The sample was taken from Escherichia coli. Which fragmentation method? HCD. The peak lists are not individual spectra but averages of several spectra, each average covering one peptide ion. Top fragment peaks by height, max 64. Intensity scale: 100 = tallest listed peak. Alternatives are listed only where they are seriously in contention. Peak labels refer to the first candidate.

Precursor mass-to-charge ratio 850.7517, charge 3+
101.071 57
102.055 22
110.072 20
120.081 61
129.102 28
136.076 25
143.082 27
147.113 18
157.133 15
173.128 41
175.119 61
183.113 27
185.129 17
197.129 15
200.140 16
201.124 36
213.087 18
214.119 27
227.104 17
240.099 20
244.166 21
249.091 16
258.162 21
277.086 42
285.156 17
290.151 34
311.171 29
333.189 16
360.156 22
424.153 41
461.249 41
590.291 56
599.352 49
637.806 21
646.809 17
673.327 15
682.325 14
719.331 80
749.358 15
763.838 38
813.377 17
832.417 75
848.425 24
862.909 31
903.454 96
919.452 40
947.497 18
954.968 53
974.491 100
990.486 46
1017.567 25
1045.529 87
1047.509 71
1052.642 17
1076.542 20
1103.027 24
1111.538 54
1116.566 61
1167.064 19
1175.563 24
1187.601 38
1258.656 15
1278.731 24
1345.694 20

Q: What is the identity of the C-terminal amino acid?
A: Arginine, R.

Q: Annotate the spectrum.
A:
mz,ion
175.119,y1
333.189,y3
461.249,y4
590.291,y5
719.331,y6
832.417,y7
903.454,y8
974.491,y9
1045.529,y10
1116.566,y11
1187.601,y12
813.377,y16 2+
862.909,y17 2+
919.452,y18 2+
954.968,y19 2+
990.486,y20 2+
1047.509,y21 2+
1111.538,y22 2+
1175.563,y23 2+
201.124,b2
1076.542,b10
1103.027,y22-NH3 2+
1167.064,y23-NH3 2+
183.113,b2-H2O
311.171,b3-H2O
173.128,a2
143.082,internal-AA
157.133,internal-AL-CO
185.129,internal-AL
214.119,internal-AAA
285.156,internal-AAAA
101.071,imm(Q)
102.055,imm(E)

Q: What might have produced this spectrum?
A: VTQQNAALVEESAAAAAALEEQASR + a sodium ion in place of a proton (+21.982 Da) (site open)
Est. probability: 99%
Other possibilities: none

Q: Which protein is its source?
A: Methyl-accepting chemotaxis protein I (tsr, P02942), residues 483 to 507.